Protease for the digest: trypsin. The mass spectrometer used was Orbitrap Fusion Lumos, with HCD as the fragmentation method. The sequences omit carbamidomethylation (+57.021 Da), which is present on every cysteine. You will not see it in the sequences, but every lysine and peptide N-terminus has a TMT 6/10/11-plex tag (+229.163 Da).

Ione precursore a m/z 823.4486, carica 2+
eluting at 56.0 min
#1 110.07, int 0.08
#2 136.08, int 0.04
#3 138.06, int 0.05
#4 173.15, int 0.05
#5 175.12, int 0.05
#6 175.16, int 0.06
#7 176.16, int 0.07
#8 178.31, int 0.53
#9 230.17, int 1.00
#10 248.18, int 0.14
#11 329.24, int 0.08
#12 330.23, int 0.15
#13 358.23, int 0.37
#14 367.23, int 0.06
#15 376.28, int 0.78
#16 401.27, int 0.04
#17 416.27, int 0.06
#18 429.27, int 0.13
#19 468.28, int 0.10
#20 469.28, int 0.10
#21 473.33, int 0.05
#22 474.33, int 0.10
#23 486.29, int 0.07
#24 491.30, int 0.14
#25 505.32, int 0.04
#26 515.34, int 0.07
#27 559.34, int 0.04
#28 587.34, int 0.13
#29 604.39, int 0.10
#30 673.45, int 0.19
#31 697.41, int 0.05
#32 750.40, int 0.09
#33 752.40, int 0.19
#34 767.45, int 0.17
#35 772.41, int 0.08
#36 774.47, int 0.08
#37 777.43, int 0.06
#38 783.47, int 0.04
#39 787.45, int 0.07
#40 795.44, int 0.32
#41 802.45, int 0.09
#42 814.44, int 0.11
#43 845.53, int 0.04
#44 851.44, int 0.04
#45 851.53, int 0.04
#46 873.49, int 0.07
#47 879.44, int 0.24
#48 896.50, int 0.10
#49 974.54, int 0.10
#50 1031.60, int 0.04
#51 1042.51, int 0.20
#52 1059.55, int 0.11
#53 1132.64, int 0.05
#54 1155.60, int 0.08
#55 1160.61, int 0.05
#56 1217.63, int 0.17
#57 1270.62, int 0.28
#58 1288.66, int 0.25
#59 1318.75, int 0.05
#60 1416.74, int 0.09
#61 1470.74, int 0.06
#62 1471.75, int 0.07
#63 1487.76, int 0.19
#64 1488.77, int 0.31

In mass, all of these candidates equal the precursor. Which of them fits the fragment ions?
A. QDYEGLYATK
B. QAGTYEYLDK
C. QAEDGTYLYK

B fits best. Matched b and y ions by option: 4 for A, 18 for B and 6 for C.

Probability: 99%
Peak labels: 230.17 [whole tag] | 376.28 [y(1)] | 358.23 [b(1)] | 1270.62 [b(9)] | 1288.66 [y(9)] | 879.44 [b(6)] | 1042.51 [b(7)] | 767.45 [y(4)] | 1217.63 [y(8)] | 330.23 [a(1)] | 491.30 [y(2)] | 429.27 [b(2)] | 587.34 [b(4)] | 1059.55 [y(6)] | 814.44 [precursor-H2O^2+] | 896.50 [y(5)] | 604.39 [y(3)] | 468.28 [b(3)-H2O] | 750.40 [b(5)] | 1155.60 [b(8)] | 486.29 [b(3)] | 1160.61 [y(7)] | 136.08 [Imm-Y] | 559.34 [a(4)] | 401.27 [a(2)] | 851.44 [a(6)]